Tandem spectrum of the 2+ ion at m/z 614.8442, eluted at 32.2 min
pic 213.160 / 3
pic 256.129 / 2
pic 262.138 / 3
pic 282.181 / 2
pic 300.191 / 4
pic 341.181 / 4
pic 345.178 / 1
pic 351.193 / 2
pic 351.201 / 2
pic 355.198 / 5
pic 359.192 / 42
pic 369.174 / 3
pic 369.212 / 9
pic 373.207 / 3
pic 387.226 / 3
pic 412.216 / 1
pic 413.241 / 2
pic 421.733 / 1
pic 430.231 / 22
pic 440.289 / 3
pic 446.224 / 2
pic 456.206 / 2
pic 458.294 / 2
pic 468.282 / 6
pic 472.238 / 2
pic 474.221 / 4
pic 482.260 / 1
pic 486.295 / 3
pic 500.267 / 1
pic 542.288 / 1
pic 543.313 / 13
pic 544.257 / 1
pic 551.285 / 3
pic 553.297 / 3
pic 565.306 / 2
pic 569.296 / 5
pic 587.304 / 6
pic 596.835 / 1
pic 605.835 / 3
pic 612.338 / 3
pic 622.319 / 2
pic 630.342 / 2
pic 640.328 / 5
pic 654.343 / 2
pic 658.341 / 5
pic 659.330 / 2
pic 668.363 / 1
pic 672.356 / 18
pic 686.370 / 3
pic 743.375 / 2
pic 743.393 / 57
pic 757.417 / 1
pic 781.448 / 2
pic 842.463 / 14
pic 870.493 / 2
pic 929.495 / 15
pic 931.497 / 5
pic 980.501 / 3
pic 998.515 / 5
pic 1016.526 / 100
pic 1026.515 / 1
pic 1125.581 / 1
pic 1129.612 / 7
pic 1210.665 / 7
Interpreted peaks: 262.138 = y2 +DK | 359.192 = y3 +P | 430.231 = y4 +A | 543.313 = y5 +L | 672.356 = y6 +E | 743.393 = y7 +A | 842.463 = y8 +V | 421.733 = y8++ | 929.495 = y9 +S | 1016.526 = y10 +S | 1129.612 = y11 +I | 565.306 = y11++ | 213.160 = b2 +VI | 300.191 = b3 +S | 387.226 = b4 +S | 486.295 = b5 +V | 686.370 = b7 +AE | 870.493 = b9 +LA | 341.181 = y3-H2O | 412.216 = y4-H2O | 654.343 = y6-H2O | 998.515 = y10-H2O | 282.181 = b3-H2O | 369.212 = b4-H2O | 468.282 = b5-H2O | 668.363 = b7-H2O | 781.448 = b8-H2O | 605.835 = precursor-H2O++ | 345.178 = internal SSVA | 413.241 = internal VAEL
Proposed sequence: VISSVAELAPDK [99%]
Chemical formula: C54H93N13O19 | Error: +2.3 ppm | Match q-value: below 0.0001 | Protein: Outer membrane protein assembly factor BamA (bamA, A0A0H3C9L0) | Position in protein: 255-266 | Protein's organism: Caulobacter vibrioides | Precursor neutral mass: 1227.674 Da | Residues the ladder does not order: D11-K12

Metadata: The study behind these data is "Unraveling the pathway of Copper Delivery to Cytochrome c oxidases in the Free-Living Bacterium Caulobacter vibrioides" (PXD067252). Sampled organism(s): Caulobacter vibrioides NA1000. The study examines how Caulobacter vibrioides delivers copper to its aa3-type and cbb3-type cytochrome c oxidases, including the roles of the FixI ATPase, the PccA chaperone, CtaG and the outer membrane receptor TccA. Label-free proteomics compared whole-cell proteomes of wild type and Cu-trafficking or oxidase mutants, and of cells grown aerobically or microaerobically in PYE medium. Sample details: strain: NA1000; material: whole cells. Cleavage enzyme: trypsin. The instrument in this experiment was timsTOF Pro.